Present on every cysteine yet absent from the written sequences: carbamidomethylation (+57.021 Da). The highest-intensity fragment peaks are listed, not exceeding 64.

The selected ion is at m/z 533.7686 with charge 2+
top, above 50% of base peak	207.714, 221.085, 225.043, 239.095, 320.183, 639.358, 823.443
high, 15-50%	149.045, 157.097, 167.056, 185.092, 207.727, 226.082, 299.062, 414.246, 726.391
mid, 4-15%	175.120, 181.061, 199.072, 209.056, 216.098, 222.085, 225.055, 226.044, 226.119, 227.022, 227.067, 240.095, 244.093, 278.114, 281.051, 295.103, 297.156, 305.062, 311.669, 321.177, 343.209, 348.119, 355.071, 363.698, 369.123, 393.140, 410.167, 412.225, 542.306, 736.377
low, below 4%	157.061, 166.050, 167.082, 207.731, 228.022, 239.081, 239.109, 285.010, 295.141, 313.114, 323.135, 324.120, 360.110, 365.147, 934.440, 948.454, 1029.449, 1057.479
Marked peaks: 175.120 y1; 343.209 y3; 414.246 y4; 542.306 y5; 639.358 y6; 320.183 y6++; 726.391 y7; 363.698 y7++; 823.443 y8; 412.225 y8++; 244.093 b2; 311.669 y6-NH3++; 226.082 b2-H2O; 227.067 b2-NH3; 323.135 b3-H2O; 324.120 b3-NH3; 410.167 b4-H2O; 216.098 a2; 297.156 int PQA
Top candidate: ENPSPQAPAR
Match probability: 0.99
Calculated monoisotopic mass: 1065.5203 Da
Matched intensity: 39%
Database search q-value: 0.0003
From protein: ProSAAS (Pcsk1n, Q9QXV0)
Position in protein: 244-253
Protein's organism: Mus musculus
Neutral mass: 1065.523 Da
Residues whose order the peaks leave open: E1-N2, P8-A9

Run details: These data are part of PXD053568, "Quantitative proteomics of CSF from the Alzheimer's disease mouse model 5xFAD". The sample comes from Mus musculus. The sample: material: cerebrospinal fluid. The digesting enzyme was trypsin. Mass spectrometer: Q Exactive HF. Fragmentation method: HCD.